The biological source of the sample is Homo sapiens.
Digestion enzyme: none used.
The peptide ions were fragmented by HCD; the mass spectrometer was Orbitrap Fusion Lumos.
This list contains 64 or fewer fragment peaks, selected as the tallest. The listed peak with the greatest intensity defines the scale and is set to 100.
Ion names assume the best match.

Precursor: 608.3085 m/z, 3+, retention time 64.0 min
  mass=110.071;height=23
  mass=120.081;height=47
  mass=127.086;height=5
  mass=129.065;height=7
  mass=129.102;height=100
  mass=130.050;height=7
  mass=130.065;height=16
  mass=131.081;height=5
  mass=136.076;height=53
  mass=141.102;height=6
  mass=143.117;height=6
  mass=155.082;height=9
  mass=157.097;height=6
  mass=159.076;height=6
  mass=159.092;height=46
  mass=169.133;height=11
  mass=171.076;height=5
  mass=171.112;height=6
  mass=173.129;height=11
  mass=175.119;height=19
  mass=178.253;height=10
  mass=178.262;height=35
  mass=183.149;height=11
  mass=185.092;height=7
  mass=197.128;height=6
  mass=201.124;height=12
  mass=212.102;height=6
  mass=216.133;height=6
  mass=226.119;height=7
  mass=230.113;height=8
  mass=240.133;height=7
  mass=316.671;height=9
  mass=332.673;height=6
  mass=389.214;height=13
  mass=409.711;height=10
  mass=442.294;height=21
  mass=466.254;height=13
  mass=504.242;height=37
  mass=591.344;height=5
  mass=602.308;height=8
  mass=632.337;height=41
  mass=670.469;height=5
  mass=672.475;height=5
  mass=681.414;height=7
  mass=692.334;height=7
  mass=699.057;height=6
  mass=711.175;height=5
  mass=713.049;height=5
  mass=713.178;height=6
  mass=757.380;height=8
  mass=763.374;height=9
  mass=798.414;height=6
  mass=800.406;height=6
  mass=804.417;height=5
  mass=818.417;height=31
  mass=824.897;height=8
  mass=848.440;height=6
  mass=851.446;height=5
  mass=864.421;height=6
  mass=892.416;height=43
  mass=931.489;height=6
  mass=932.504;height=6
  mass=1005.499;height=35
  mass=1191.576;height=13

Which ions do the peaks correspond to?
y1 (175.119), y3 (389.214), y4 (504.242), y5 (632.337), y5++ (316.671), y6 (818.417), y6++ (409.711), y7++ (466.254), b6 (692.334), b7 (763.374), b8 (892.416), b9 (1005.499), b10 (1191.576), b14++ (824.897), y6-H2O (800.406), a8 (864.421), parent-H2O+++ (602.308), VA-CO internal (143.117), VA internal (171.112), immonium F (120.081), immonium W (159.092)

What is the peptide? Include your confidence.
SSDRFVAELWKDVDR (0.99)

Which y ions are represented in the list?
y1, y3, y4, y5, y6 and y7.

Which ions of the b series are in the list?
b6, b7, b8, b9, b10 and b14.